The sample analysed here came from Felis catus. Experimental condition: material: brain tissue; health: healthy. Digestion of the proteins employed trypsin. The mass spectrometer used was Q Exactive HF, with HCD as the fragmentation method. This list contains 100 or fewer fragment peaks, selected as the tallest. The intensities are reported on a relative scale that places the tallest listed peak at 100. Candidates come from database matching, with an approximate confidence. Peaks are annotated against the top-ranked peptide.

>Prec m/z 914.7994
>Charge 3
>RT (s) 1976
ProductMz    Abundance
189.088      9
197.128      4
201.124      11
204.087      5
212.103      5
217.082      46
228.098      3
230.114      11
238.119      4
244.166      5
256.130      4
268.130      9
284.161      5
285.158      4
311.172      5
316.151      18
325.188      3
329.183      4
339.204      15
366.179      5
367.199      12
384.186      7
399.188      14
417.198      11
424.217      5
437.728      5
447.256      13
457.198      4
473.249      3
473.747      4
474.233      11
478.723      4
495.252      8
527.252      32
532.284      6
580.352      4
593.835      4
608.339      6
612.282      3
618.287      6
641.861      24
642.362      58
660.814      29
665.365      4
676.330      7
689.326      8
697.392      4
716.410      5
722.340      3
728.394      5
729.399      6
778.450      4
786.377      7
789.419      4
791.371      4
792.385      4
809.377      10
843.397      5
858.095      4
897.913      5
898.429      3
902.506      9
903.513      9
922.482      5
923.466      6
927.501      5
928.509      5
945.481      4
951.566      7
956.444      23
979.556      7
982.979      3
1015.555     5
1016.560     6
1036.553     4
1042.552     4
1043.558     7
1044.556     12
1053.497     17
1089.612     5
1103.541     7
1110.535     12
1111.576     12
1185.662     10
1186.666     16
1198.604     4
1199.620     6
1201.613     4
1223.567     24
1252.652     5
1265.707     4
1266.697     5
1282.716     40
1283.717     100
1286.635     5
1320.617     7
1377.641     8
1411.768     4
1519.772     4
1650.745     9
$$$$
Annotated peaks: none
Rank 1: no confident match